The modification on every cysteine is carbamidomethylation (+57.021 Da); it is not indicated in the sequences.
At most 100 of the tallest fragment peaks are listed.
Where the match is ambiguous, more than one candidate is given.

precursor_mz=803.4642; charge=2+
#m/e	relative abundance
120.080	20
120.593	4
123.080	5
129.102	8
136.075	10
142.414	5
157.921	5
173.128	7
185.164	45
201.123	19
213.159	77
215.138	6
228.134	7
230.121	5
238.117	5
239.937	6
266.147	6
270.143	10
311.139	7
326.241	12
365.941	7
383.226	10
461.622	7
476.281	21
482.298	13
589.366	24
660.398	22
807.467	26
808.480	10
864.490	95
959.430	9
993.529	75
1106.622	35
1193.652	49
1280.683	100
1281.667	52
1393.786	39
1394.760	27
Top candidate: VLLSSLEGFAITSLR (firm, 99%)
Modified residues: none
Monoisotopic mass: 1604.9138 Da
Precursor mass error: +0.1 ppm
Intensity explained: 77%
Bonds covered: 10 of 14
Precursor neutral mass: 1604.914 Da
Assignments:
* 1280.68 = y12
* 864.49 = y8
* 213.16 = b2
* 993.53 = y9
* 1193.65 = y11
* 185.16 = a2
* 1393.79 = y13
* 1106.62 = y10
* 807.47 = y7
* 589.37 = y5
* 660.40 = y6
* 476.28 = y4
* 120.08 = Imm-F
* 201.12 = internal-LS
* 482.30 = b5-H2O
* 326.24 = b3
* 173.13 = internal-LS-CO
* 215.14 = internal-IT

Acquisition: Conditions of this sample: organism: bacterioplankton community (unclassified bacteria); material: seawater, 0.2-3 µm filter fraction (free-living bacteria); setting: coastal North Sea, 1 m depth, spring phytoplankton bloom; time: sampling day 7; time of day: 9 pm (late); fraction: gel slice 19. Proteolysis: trypsin. The instrument was Q Exactive, and the fragmentation method was HCD.